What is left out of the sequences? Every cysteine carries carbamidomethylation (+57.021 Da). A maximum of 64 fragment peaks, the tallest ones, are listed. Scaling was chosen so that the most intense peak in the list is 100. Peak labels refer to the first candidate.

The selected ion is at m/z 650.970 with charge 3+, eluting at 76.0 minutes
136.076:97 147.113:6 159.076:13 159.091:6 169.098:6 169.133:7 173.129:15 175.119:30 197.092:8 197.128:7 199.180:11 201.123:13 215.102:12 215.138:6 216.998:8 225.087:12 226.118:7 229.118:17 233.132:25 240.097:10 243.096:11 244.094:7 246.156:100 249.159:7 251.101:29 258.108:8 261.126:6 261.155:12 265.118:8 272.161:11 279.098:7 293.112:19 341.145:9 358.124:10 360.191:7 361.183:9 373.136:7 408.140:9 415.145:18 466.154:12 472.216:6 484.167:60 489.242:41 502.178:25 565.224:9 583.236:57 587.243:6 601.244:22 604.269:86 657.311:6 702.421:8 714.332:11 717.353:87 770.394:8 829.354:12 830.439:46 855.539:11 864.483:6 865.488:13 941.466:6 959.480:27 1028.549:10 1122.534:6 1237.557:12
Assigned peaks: immonium Y (136.076), y1 (175.119), int. ID-CO (201.123), a2 (215.102), b2-H2O (225.087), int. ID (229.118), b2 (243.096), int. DQ (244.094), y2 (246.156), int. DY-CO (251.101), int. YE-CO (265.118), int. DY (279.098), int. YE (293.112), b3 (358.124), y3 (361.183), int. DYE (408.140), b4 (415.145), y4-NH3 (472.216), b5-H2O (484.167), y4 (489.242), b5 (502.178), b6-H2O (583.236), y5-NH3 (587.243), b6 (601.244), y5 (604.269), b7 (714.332), y6 (717.353), b8 (829.354), y7 (830.439), y8-H2O (941.466), y8 (959.480), y9 (1122.534)
Best hit: (+42.01)-AEDGSVIDYELIDQDAR
Probability: 90%
Competing matches: none close
Elemental formula: C82H127N21O34
Theoretical neutral mass: 1949.8854 Da
Cleavages seen: 15 of 16
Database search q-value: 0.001
From protein: Annexin A2 (ANXA2, P07355)
Protein positions: 180-196
Residues the ladder does not order: A1-E2

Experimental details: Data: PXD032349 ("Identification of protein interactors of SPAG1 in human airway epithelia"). Species: Homo sapiens. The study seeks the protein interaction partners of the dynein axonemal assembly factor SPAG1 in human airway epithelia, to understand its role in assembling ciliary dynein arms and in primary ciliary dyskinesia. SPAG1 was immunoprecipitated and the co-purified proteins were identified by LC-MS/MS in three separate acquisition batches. Protease: trypsin. Measured on Q Exactive HF (HCD).